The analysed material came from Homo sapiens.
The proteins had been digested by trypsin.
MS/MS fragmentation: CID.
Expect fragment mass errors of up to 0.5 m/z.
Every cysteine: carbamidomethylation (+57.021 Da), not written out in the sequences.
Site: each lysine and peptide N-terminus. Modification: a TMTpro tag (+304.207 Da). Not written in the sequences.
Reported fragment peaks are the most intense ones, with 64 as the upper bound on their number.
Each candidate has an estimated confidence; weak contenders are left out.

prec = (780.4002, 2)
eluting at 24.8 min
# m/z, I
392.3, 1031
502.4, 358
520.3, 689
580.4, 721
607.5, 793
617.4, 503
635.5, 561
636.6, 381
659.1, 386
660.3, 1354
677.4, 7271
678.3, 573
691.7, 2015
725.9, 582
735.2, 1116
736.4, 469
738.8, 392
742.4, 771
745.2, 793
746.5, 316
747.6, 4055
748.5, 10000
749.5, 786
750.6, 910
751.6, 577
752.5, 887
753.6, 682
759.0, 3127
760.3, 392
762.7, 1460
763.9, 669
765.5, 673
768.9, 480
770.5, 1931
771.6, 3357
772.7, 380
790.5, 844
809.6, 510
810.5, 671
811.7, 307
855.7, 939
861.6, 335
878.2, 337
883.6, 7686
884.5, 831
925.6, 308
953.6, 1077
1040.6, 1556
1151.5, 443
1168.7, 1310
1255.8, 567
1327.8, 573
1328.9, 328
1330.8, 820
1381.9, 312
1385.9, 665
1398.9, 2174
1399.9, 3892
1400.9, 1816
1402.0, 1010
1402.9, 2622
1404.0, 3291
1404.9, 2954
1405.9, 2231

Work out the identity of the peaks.
392.3 -> y3 or b1 | 502.4 -> b2-H2O | 520.3 -> b2 | 580.4 -> y5 | 607.5 -> b3 | 660.3 -> y6-NH3 | 677.4 -> y6 | 678.3 -> y6 13C | 742.4 -> a4 | 752.5 -> b4-H2O | 770.5 -> b4 | 771.6 -> precursor-H2O^2 | 790.5 -> y7 | 883.6 -> b5 | 884.5 -> b5 13C | 953.6 -> y8 | 1040.6 -> y9 | 1168.7 -> y10 or b8 | 1385.9 -> b10

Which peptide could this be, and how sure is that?
SQSYIPTSGCR
Confidence in the match: 99%
Also possible: none in contention

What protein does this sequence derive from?
Pleckstrin homology domain-containing family A member 2 (PLEKHA2, Q9HB19), residues 182 to 192.

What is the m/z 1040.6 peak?
The ion y9 accounts for m/z 1040.6: the last 9 residues (SYIPTSGCR), charge 1+.

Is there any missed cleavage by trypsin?
Missed cleavages: none.